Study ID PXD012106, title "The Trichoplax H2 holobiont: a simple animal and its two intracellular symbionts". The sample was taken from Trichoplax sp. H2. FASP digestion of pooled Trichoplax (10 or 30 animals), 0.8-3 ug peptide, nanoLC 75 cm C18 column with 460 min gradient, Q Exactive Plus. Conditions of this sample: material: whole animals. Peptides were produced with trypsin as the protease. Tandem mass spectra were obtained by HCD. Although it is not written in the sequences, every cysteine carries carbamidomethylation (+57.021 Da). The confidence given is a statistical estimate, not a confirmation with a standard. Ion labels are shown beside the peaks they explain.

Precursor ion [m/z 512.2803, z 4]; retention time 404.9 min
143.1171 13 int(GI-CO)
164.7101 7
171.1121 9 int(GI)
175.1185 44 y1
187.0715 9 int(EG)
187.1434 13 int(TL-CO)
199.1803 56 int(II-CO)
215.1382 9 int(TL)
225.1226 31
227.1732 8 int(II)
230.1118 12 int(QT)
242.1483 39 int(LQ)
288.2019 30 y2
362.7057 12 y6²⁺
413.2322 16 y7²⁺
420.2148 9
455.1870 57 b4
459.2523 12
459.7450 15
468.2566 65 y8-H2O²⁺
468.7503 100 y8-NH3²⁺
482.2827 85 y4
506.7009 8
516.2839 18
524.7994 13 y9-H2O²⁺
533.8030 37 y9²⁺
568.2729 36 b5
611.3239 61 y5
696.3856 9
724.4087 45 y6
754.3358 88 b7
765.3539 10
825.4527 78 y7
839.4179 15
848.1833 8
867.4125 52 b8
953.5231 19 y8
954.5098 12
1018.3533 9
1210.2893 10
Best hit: STHEIEGIILQTLEGHLR (99%)
Modified residues: none
Molecular formula: C89H148N26O29
Calculated monoisotopic mass: 2045.0906 Da
Neutral mass: 2045.092 Da
Residues whose order the peaks leave open: S1-E4, E6-G7, G15-H16